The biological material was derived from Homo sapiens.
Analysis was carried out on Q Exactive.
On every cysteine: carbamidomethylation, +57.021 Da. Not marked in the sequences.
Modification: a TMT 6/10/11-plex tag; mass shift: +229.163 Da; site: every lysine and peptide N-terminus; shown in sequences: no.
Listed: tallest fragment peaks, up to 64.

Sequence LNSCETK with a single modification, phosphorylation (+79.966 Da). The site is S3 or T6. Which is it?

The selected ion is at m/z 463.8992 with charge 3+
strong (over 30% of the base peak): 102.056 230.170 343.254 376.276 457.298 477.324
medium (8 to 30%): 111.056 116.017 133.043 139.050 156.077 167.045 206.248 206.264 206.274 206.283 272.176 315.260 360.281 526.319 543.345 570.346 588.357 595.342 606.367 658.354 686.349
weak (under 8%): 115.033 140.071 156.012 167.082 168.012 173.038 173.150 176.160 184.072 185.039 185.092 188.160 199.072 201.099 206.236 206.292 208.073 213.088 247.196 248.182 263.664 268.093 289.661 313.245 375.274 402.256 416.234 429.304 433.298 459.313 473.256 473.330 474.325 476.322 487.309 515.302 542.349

ion(s): y2 at 477.324 and y3 at 606.367 | fits: S3 | does not fit: T6. The modified residue is S3: LNS(ph)CETK.

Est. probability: 0.99
Labelled peaks: {"376.276": "y1", "477.324": "y2", "230.170": "intact tag", "343.254": "b1", "102.056": "immonium E", "457.298": "b2", "588.357": "y3-H2O", "526.319": "b3-H3PO4", "315.260": "a1", "606.367": "y3", "686.349": "b4-H3PO4", "133.043": "immonium C(cam)", "459.313": "y2-H2O", "429.304": "a2"}